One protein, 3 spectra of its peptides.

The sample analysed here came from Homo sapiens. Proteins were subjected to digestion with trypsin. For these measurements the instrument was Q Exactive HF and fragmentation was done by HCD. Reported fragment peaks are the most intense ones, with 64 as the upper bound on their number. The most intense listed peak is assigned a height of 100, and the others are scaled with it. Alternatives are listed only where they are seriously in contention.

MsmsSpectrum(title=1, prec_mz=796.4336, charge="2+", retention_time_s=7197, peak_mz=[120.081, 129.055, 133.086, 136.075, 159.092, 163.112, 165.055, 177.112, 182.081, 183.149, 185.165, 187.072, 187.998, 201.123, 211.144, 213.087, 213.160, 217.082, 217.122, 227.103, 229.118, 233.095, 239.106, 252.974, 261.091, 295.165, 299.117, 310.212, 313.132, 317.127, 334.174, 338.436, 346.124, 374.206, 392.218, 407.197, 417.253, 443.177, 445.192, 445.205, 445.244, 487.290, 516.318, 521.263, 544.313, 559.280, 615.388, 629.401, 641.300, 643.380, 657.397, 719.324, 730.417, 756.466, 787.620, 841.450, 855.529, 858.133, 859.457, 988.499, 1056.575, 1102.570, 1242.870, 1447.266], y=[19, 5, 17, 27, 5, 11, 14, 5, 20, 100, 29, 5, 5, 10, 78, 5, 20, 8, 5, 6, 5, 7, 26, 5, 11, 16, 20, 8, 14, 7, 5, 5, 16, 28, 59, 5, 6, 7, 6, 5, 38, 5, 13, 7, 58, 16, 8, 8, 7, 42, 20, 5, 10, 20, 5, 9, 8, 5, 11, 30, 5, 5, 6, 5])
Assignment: LVPLYAVVSEEPIY - 0.99
Fragment ions: [(182.081, "y1"), (295.165, "y2"), (392.218, "y3"), (521.263, "y4"), (213.160, "b2"), (310.212, "b3"), (657.397, "b6"), (756.466, "b7"), (855.529, "b8"), (374.206, "y3-H2O"), (719.324, "y6-H2O"), (988.499, "y9-H2O"), (185.165, "a2"), (629.401, "a6"), (334.174, "internal-YAV"), (346.124, "internal-SEE"), (443.177, "internal-SEEP"), (445.192, "internal-VSEE"), (445.244, "internal-PLYA"), (544.313, "internal-PLYAV"), (643.380, "internal-PLYAVV"), (136.075, "imm. Y")]

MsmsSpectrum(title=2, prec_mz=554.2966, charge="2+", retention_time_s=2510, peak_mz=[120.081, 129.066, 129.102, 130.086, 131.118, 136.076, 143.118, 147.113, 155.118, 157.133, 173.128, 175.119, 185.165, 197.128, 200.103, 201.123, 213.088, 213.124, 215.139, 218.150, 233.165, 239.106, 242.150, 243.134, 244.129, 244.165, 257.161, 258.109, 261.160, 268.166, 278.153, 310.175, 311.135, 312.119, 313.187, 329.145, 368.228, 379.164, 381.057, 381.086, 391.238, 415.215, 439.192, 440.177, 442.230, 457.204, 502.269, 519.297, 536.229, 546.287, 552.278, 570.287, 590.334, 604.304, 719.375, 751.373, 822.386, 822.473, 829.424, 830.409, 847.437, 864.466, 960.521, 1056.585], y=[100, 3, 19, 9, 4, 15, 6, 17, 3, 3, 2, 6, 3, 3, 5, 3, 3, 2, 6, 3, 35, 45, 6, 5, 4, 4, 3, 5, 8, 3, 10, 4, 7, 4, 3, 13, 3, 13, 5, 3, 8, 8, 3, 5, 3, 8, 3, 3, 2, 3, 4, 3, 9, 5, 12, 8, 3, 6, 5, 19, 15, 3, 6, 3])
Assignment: FLQEAQIMK - 0.99
Fragment ions: [(147.113, "y1"), (278.153, "y2"), (391.238, "y3"), (519.297, "y4"), (590.334, "y5"), (719.375, "y6"), (847.437, "y7"), (960.521, "y8"), (261.160, "b2"), (129.102, "y1-H2O"), (130.086, "y1-NH3"), (502.269, "y4-NH3"), (829.424, "y7-H2O"), (830.409, "y7-NH3"), (415.215, "y7-H2O^2+"), (233.165, "a2"), (200.103, "internal-AQ"), (242.150, "internal-LQ"), (258.109, "internal-QE"), (311.135, "internal-QEA-H2O"), (313.187, "internal-AQI"), (329.145, "internal-QEA"), (442.230, "internal-LQEA"), (457.204, "internal-QEAQ"), (120.081, "imm. F")]

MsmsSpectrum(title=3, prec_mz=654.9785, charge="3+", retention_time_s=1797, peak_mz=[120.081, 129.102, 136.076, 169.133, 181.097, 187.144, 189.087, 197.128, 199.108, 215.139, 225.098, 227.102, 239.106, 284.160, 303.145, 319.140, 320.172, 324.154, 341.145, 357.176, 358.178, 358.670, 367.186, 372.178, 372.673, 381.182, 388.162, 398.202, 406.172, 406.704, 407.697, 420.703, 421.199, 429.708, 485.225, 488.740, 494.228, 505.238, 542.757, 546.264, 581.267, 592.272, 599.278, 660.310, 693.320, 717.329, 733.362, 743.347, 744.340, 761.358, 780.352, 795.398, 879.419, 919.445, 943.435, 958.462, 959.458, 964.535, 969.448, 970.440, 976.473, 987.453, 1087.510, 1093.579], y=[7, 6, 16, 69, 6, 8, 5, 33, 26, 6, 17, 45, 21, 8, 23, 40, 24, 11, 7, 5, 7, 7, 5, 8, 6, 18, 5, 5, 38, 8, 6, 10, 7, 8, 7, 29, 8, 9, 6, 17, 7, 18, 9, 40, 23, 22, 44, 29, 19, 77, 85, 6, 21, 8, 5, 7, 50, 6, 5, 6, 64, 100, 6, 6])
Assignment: YRPENTPEPVSTSVSHY - 0.99
Fragment ions: [(319.140, "y2"), (406.172, "y3"), (505.238, "y4"), (592.272, "y5"), (693.320, "y6"), (780.352, "y7"), (879.419, "y8"), (976.473, "y9"), (488.740, "y9^2+"), (320.172, "b2"), (546.264, "b4"), (660.310, "b5"), (761.358, "b6"), (381.182, "b6^2+"), (429.708, "b7^2+"), (987.453, "b8"), (494.228, "b8^2+"), (542.757, "b9^2+"), (388.162, "y3-H2O"), (958.462, "y9-H2O"), (1087.510, "y10-H2O"), (303.145, "b2-NH3"), (743.347, "b6-H2O"), (372.178, "b6-H2O^2+"), (372.673, "b6-NH3^2+"), (420.703, "b7-H2O^2+"), (421.199, "b7-NH3^2+"), (969.448, "b8-H2O"), (485.225, "b8-H2O^2+"), (733.362, "a6"), (959.458, "a8"), (169.133, "internal-PV-CO"), (181.097, "internal-TP-H2O"), (189.087, "internal-ST"), (197.128, "internal-PV"), (199.108, "internal-TP"), (225.098, "internal-SH"), (227.102, "internal-PE"), (284.160, "internal-PVS"), (324.154, "internal-PEP"), (341.145, "internal-PEN"), (136.076, "imm. Y")]

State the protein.
Tyrosine-protein kinase Yes (YES1, P07947).

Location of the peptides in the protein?
YRPENTPEPVSTSVSHY (16-32), FLQEAQIMK (317-325), LVPLYAVVSEEPIY (332-345).

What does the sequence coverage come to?
40 of 543 amino acid residues (7%).